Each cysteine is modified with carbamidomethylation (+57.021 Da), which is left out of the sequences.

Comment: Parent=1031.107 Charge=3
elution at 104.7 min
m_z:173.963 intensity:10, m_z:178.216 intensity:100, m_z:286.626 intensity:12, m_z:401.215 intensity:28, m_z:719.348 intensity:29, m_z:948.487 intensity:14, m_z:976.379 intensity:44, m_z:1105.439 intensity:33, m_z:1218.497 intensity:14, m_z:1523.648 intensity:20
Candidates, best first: {"(pyro)-QFK(gg)FAPEMDDYVGTFLEGCQDDPER": "90%"}
Molecular formula: C135H191N33O47S2 | Theoretical neutral mass: 3090.3012 Da | Intensity explained: 55% | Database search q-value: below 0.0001 | Protein's organism: Homo sapiens | Neutral mass: 3090.299 Da
Peaks accounted for: y8 = 976.38 | y9 = 1105.44 | b5 = 719.35 | y3 = 401.22 | y13 = 1523.65 | y10 = 1218.50

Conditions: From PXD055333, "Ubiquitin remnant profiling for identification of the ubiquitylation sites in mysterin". The sample under study is from Homo sapiens. Experimental condition: strain: HEK293T; material: cells; extract: K-ε-GG ubiquitin remnant peptide enrichment. Cleaved with trypsin. Instrument = Orbitrap Fusion Lumos; fragmentation = HCD.